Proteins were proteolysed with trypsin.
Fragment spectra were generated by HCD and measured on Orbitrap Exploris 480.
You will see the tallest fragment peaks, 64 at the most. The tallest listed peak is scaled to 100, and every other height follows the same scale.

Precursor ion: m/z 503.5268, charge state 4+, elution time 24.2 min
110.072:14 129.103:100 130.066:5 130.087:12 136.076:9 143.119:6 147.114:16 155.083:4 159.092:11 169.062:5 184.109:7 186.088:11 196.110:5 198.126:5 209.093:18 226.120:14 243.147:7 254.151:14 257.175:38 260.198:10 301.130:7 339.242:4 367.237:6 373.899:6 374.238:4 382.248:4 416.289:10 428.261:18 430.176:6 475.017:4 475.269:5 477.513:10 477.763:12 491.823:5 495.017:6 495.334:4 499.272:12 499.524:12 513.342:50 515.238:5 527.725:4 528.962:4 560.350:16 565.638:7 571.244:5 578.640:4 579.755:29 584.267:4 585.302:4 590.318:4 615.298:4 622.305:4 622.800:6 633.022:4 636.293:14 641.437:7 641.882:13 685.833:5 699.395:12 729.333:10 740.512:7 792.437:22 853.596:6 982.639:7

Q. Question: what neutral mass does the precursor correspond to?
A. Result 2010.078 Da; calc: (m/z − 1.00728) × 4.

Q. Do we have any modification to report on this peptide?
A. None.

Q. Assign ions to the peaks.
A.
147.114  y_1 +K
260.198  y_2 +L
416.289  y_4 +GV
513.342  y_5 +P
257.175  y_5 2+
641.437  y_6 +K
740.512  y_7 +V
853.596  y_8 +I
982.639  y_9 +E
491.823  y_9 2+
560.350  y_10 2+ +H
373.899  y_10 3+
641.882  y_11 2+ +Y
428.261  y_11 3+
699.395  y_12 2+ +D
792.437  y_13 2+ +W
590.318  y_15 3+ +GQ
633.022  y_16 3+ +K
475.017  y_16 4+
243.147  b_2 +NK
729.333  b_6
515.238  b_8 2+ +YH
579.755  b_9 2+ +E
636.293  b_10 2+ +I
685.833  b_11 2+ +V
129.103  y_1-H2O
130.087  y_1-NH3
226.120  b_2-NH3
571.244  b_9-NH3 2+
499.272  precursor-NH3 4+
155.083  internal PG
186.088  internal GQ
254.151  internal PGV
301.130  internal YH
367.237  internal PGVL
382.248  internal VKPG
430.176  internal QWD
110.072  imm. H
136.076  imm. Y
159.092  imm. W
475.269  y_16 4+ isotope
499.524  precursor-NH3 4+ isotope

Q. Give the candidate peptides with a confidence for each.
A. {"NKGQWDYHEIVKPGVLK": "near certain"}